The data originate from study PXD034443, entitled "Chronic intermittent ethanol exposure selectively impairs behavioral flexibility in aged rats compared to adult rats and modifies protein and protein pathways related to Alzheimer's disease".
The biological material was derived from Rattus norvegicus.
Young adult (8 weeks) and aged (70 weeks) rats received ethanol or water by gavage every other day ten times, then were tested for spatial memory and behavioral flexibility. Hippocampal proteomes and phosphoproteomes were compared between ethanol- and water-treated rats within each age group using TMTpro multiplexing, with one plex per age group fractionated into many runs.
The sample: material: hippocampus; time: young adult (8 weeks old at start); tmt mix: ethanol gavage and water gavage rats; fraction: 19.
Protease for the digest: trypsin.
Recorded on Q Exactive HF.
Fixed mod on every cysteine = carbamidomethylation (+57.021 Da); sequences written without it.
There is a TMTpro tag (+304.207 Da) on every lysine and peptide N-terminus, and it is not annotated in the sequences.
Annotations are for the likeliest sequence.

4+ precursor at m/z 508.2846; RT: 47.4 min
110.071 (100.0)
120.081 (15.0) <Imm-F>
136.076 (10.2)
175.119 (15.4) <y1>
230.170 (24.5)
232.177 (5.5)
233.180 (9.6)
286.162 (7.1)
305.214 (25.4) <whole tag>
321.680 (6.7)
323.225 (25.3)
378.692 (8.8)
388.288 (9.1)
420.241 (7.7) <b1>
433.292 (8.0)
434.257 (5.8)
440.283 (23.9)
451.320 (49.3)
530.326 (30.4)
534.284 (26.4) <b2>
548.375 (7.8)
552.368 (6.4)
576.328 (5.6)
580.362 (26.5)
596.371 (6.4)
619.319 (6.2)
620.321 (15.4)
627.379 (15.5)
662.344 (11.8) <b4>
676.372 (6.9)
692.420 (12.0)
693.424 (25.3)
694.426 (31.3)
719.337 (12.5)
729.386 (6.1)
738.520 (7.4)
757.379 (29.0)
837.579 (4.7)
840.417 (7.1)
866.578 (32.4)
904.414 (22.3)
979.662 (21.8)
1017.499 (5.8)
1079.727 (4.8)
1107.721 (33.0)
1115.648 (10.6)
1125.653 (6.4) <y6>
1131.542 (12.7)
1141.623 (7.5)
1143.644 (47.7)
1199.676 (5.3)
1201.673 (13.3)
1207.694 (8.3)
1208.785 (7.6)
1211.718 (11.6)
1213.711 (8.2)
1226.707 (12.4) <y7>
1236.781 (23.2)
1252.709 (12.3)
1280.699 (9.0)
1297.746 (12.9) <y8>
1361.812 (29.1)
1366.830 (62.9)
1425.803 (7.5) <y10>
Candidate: DNAGAATEEFIKR (90%)
Modified residues: only the fixed ones
Precursor error: +0.2 ppm
Explained intensity: 13%
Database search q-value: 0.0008
Organism: Rattus norvegicus
Precursor neutral mass: 2029.109 Da
Stretches of unproven order: E8-K12